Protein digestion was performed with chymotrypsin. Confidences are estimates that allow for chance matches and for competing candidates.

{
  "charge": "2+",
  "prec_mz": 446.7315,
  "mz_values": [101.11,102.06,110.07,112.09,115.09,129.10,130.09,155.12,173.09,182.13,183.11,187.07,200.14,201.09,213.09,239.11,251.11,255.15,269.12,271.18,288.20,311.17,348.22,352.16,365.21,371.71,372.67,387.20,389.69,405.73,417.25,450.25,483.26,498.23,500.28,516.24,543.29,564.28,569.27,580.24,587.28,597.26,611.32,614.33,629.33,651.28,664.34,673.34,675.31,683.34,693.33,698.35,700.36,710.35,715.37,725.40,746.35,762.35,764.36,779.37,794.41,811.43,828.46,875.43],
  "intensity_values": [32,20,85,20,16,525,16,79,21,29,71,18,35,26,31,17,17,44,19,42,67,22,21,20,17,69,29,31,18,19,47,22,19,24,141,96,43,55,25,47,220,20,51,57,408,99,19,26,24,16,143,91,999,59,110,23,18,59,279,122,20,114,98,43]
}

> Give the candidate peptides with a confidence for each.
KAEM(ox)ERL 95%

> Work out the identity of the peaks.
288.20 [y2], 417.25 [y3], 564.28 [y4], 693.33 [y5], 764.36 [y6], 200.14 [b2], 271.18 [y2-NH3], 500.28 [y4-CH4SO], 629.33 [y5-CH4SO], 675.31 [y5-H2O], 700.36 [y6-CH4SO], 746.35 [y6-H2O], 182.13 [b2-H2O], 183.11 [b2-NH3], 311.17 [b3-H2O], 372.67 [b6-NH3++], 101.11 [a1], 102.06 [imm(E)], 112.09 [imm(R-NH3)]

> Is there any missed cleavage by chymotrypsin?
There are none.